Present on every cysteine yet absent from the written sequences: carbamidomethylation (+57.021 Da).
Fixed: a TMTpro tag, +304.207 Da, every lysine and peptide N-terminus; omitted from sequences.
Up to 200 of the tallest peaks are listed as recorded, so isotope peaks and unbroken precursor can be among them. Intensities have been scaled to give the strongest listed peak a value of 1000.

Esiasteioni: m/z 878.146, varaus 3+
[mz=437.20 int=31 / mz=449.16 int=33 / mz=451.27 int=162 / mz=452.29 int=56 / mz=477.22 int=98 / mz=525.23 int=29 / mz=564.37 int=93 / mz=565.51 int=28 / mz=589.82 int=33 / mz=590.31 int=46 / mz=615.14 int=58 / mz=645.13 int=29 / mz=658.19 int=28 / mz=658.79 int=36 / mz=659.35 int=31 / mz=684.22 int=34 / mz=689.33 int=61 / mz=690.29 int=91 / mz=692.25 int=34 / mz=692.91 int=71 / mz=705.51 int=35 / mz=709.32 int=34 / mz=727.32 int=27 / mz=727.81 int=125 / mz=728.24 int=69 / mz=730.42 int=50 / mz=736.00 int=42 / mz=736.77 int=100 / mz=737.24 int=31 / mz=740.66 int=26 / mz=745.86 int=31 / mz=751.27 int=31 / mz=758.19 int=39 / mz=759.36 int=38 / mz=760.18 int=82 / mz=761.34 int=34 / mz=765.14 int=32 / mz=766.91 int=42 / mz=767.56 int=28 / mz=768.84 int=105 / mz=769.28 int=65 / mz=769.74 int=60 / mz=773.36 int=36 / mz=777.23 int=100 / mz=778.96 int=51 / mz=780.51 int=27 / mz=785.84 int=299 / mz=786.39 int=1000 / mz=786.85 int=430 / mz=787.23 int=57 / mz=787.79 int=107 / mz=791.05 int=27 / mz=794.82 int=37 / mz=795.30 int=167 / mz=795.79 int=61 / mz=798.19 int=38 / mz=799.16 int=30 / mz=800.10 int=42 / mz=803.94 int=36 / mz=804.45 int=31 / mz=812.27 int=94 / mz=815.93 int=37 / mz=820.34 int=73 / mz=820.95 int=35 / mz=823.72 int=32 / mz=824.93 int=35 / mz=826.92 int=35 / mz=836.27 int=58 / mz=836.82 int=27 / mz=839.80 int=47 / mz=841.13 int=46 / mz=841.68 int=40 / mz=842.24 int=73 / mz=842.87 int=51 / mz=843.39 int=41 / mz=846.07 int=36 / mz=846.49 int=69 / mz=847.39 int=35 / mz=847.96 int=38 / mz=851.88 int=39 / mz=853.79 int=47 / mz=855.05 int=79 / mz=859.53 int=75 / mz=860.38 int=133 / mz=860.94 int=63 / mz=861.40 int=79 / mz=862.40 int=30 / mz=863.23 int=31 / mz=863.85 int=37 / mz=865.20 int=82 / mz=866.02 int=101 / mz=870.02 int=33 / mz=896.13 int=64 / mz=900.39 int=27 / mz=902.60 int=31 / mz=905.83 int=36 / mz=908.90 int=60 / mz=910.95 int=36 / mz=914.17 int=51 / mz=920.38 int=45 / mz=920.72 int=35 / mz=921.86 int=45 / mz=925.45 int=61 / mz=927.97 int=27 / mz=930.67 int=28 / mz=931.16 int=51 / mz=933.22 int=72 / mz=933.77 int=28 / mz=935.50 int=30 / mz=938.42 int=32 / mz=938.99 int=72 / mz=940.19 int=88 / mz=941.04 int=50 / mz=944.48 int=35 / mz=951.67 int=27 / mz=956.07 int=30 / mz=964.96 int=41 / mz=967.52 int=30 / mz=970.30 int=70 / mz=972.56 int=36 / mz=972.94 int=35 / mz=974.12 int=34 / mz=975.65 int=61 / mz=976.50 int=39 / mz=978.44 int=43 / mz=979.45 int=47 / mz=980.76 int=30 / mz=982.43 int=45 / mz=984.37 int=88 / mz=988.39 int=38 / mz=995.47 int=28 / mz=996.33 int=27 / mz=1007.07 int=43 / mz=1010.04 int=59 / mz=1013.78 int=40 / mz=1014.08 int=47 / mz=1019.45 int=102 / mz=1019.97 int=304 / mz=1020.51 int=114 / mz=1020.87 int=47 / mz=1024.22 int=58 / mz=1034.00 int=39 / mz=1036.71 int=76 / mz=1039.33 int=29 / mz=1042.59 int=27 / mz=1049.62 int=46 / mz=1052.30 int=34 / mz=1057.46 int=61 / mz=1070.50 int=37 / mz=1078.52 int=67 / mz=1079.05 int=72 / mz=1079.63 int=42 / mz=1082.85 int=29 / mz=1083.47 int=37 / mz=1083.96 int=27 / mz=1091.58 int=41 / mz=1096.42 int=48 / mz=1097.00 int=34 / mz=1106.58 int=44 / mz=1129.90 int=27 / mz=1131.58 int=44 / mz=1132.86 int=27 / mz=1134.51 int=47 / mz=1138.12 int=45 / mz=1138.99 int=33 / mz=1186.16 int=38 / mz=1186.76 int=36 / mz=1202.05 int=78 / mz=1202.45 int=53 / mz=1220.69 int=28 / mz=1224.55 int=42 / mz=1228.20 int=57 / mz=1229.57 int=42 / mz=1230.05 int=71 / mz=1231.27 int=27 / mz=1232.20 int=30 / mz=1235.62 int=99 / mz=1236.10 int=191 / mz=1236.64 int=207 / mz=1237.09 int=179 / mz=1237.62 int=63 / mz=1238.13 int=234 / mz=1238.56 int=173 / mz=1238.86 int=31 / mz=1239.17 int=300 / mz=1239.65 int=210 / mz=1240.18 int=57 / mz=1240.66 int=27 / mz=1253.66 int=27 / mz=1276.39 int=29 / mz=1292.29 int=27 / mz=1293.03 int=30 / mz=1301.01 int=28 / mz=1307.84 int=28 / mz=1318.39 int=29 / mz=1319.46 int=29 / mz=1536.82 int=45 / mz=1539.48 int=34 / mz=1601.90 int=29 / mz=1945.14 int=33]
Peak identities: 1049.62 is y6; 1307.84 is y8 +EE; 1536.82 is y11 +GAT; 768.84 is y11^2; 477.22 is b2 +GD; 590.31 is b3 +I; 689.33 is b4 +V; 967.52 is b6 +MF; 1224.55 is b9 +EGA; 727.81 is b11^2 +TE; 760.18 is y11-18^2
Match: GDIVMFEGATEEEKLLSR [fairly confident]
Formula: C103[13C]14H192N24[15N]4O37S
Monoisotopic mass: 2631.4075 Da
Explained intensity: 6%
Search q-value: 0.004
Order not fixed by the main ion series: G1-D2, M5-F6, G8-A9, E13-R18

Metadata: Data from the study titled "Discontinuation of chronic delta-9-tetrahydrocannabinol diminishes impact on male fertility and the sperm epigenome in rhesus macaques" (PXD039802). The analysed material came from Macaca mulatta. Conditions of this sample: run type: fraction series; material: seminal fluid; mixed conditions: pre-THC, moderate THC, heavy THC and post-discontinuation samples plus pooled reference. The proteins had been digested by trypsin. The instrument in this experiment was Orbitrap Fusion. The fragment scans are low resolution (about ±0.5 m/z).